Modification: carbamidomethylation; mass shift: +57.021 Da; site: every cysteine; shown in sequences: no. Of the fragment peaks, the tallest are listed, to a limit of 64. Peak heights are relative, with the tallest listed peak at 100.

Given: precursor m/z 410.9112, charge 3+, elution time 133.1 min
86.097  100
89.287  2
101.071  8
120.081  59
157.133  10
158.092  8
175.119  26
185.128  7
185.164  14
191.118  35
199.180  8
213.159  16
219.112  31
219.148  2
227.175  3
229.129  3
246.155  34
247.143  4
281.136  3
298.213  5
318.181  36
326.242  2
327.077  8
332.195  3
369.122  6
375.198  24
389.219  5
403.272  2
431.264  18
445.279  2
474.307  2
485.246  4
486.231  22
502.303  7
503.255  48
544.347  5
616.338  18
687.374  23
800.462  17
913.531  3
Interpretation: AFVLIALQEAR (99%)
Modifications: none
Calculated monoisotopic mass: 1229.7132 Da
Explained intensity: 94%
Bond coverage: 9 of 10
Termini: one end was not made by the enzyme
Identified fragments: {"immonium L/I": 86.097, "immonium Q": 101.071, "immonium F": 120.081, "int IA-CO": 157.133, "y1-NH3": 158.092, "y1": 175.119, "int IA": 185.128, "int VL-CO": 185.164, "a2": 191.118, "int LI-CO": 199.180, "int VL": 213.159, "b2": 219.112, "int FV-CO": 219.148, "int LI": 227.175, "y2-NH3": 229.129, "y2": 246.155, "int FV": 247.143, "int LIA": 298.213, "b3": 318.181, "int VLI": 326.242, "y3": 375.198, "a4": 403.272, "b4": 431.264, "y4-H2O": 485.246, "y4-NH3": 486.231, "y4": 503.255, "b5": 544.347, "y5": 616.338, "y6": 687.374, "y7": 800.462}

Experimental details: The protein sample was treated with trypsin for digestion. MS used: Q Exactive Plus.